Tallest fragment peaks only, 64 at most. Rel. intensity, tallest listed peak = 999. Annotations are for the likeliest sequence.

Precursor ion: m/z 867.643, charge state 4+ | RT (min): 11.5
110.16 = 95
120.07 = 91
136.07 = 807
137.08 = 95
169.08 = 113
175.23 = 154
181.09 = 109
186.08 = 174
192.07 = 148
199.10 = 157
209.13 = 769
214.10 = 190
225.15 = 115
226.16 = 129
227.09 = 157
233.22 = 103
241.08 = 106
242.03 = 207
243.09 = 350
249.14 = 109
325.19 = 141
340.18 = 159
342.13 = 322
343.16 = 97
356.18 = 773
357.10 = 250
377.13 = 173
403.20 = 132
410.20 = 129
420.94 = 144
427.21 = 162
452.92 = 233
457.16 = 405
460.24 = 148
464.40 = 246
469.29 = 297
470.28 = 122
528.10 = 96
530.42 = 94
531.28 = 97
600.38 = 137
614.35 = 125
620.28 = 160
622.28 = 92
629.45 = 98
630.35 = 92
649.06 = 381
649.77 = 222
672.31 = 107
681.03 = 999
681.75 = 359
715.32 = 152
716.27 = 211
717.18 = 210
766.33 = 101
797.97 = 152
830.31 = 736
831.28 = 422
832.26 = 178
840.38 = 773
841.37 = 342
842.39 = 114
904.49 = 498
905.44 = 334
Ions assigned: 110.16 imm(H), 120.07 imm(F), 136.07 imm(Y), 175.23 y1, 181.09 a2, 209.13 b2, 356.18 b3, 357.10 b3 M+1, 403.20 y3, 452.92 y7²⁺, 464.40 b8²⁺, 469.29 b4, 470.28 b4 M+1, 531.28 y4, 600.38 b5, 681.03 y11²⁺, 715.32 b6, 797.97 y13²⁺, 830.31 b7, 831.28 b7 M+1, 904.49 y7, 905.44 y7 M+1
Rank 1: AHFIMDDPAGNSYLQNVYAPEDDPEM(ox)KVER, probability 99%
Modifications: oxidation on M26; Chemical formula: C150H223N39O52S2; Intensity explained: 49%; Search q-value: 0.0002; Observed mass: 3466.543 Da

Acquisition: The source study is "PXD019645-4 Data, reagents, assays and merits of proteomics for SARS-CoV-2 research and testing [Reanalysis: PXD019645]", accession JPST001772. Spectral libraries for DIA and PRM assays of viral proteins were also generated. For digestion, trypsin was used. Recorded on Orbitrap Fusion Lumos. Fragment m/z values are accurate only to about 0.5.